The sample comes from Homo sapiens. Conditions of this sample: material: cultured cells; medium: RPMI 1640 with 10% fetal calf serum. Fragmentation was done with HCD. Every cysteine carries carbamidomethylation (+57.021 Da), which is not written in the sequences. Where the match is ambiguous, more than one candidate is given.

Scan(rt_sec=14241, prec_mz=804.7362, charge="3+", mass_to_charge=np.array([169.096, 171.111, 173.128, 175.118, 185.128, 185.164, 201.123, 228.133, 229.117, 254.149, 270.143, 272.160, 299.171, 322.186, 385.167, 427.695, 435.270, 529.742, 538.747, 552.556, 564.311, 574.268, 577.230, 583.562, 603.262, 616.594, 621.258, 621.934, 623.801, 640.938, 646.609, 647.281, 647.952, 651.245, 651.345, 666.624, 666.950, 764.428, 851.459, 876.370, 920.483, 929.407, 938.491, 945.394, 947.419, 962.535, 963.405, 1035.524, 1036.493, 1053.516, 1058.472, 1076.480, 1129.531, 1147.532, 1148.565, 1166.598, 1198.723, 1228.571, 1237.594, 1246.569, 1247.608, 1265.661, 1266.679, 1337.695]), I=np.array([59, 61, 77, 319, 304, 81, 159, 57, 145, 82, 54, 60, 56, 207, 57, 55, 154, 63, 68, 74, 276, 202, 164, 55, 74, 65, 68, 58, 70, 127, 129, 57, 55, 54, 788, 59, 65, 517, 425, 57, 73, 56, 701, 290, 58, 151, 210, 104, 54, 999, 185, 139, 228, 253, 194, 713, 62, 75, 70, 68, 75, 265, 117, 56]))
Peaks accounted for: 175.118 y1; 322.186 y2; 435.270 y3; 564.311 y4; 651.345 y5; 764.428 y6; 851.459 y7; 938.491 y8; 1053.516 y9; 1166.598 y10; 1265.661 y11; 185.128 b2; 272.160 b3; 876.370 b8; 963.405 b9; 1076.480 b10; 1147.532 b11; 920.483 y8-H2O; 1036.493 y9-NH3; 254.149 b3-H2O; 945.394 b9-H2O; 1058.472 b10-H2O; 1228.571 b12-H2O; 171.111 internal AV; 173.128 internal SL-CO; 201.123 internal SL; 229.117 internal LD
Best match: LASLSEDCSLAVLDSSLSELFR - 99%
Formula: C103H170N26O38S; Theoretical neutral mass: 2411.1890 Da; Matched intensity: 71%; Bond coverage: 16 of 21; From protein: Methylosome protein WDR77 (WDR77, Q9BQA1)